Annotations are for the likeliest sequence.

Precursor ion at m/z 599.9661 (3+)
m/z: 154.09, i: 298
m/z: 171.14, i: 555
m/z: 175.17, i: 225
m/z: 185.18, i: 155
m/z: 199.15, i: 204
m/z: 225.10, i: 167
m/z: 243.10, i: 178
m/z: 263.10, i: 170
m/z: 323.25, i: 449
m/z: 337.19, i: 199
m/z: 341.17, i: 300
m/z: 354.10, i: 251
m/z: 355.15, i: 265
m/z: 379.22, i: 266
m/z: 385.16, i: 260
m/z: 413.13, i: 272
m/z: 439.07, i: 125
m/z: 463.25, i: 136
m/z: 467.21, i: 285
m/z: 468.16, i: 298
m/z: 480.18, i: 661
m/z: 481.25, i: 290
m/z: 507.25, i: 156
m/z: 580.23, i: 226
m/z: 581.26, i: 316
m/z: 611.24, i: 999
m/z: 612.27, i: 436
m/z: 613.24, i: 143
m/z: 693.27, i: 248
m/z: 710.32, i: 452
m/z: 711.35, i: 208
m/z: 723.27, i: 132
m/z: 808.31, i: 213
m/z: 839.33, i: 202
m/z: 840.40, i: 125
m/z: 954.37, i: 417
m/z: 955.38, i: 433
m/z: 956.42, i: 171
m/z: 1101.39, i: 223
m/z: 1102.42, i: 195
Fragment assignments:
y1 175.17
b5 2+ 243.10
b4-H2O 354.10
b4-NH3 355.15
y3 379.22
y4-NH3 463.25
b5-H2O 467.21
b5-NH3 468.16
y4 480.18
y4 M+1 481.25
b6-H2O 580.23
b6-NH3 581.26
y5 611.24
y5 M+1 612.27
y6-NH3 693.27
y6 710.32
y6 M+1 711.35
y7 839.33
y7 M+1 840.40
y8 954.37
y9 1101.39
y9 M+1 1102.42
Putative peptide: ENGALLVFDEVMTGFR, probability 0.99
Backbone bonds with an ion: 9 of 15; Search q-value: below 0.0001; Protein: Glutamate-1-semialdehyde 2,1-aminomutase (hemL, Q110Z9); Location: 236-251; Stretches of unproven order: E1-L5, L6-V7, G14-F15

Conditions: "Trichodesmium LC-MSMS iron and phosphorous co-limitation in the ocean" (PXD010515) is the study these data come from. The sample was taken from Trichodesmium erythraeum IMS101. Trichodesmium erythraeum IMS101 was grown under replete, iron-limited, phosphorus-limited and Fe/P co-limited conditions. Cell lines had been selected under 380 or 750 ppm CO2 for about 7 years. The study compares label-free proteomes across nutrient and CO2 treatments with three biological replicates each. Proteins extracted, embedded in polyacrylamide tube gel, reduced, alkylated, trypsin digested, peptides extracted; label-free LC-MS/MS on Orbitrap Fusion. Sample conditions: strain: IMS101. The digesting enzyme was trypsin. Tandem mass spectra were obtained on Orbitrap Fusion. Fragments were measured at unit resolution, so match them within 0.5 m/z.